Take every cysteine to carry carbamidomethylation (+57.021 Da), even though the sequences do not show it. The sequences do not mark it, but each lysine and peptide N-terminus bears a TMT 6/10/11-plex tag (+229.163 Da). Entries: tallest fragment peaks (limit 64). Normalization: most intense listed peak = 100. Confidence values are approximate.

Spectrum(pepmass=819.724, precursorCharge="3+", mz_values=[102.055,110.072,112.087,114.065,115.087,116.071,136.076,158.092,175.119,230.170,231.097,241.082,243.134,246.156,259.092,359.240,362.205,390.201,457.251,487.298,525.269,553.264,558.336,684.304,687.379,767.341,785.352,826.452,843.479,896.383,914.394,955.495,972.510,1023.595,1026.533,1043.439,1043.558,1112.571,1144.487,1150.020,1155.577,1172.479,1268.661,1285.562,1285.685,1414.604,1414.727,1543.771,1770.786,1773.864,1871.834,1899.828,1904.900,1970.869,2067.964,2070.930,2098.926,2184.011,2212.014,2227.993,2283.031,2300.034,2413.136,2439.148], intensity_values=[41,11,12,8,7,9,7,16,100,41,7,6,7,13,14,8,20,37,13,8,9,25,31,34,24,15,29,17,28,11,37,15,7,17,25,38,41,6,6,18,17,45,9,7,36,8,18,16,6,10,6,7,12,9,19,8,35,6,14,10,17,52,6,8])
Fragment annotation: 175.119 y1 +R; 246.156 y2 +A; 359.240 y3 +I; 487.298 y4 +Q; 558.336 y5 +A; 687.379 y6 +E; 843.479 y7 +R; 1043.558 y9 +AE; 1285.685 y11 +LE; 1414.727 y12 +E; 1543.771 y13 +E; 1773.864 y15 +TE; 1904.900 y16 +M; 2067.964 y17 +Y; 390.201 b1 +C; 553.264 b2 +Y; 684.304 b3 +M; 785.352 b4 +T; 914.394 b5 +E; 1043.439 b6 +E; 1172.479 b7 +E; 1285.562 b8 +L; 1414.604 b9 +E; 1770.786 b12 +AER; 1899.828 b13 +E; 1970.869 b14 +A; 2098.926 b15 +Q; 2212.014 b16 +I; 2283.031 b17 +A; 158.092 y1-17; 826.452 y7-17; 955.495 y8-17; 1026.533 y9-17; 1155.577 y10-17; 1268.661 y11-17; 767.341 b4-18; 896.383 b5-18; 362.205 a1; 525.269 a2; 1144.487 a7; 1871.834 a13; 2070.930 a15; 2184.011 a16; 231.097 int TE; 241.082 int EE-18; 243.134 int EL; 259.092 int EE; 102.055 imm(E); 112.087 imm(R-17); 136.076 imm(Y); 230.170 cleaved tag
Ranked matches:
1) CYMTEEELEAEREAQIAR - 99%
Modifications: only the fixed ones
Theoretical neutral mass: 2456.1515 Da
Backbone bonds with an ion: 16 of 17
Source protein: Glutamate--tRNA ligase (gltX, P67021)
Protein positions: 108-125
Protein's organism: Staphylococcus aureus

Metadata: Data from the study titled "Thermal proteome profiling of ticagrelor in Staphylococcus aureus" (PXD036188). Organism(s): Staphylococcus aureus. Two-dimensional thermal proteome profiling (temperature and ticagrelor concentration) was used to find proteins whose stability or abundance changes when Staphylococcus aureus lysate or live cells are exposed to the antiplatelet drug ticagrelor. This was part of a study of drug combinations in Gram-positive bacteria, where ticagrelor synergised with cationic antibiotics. Sample conditions: tmt mix: ticagrelor doses and temperatures (2D thermal proteome profiling). Cleavage enzyme: trypsin. The peptides were measured on Q Exactive.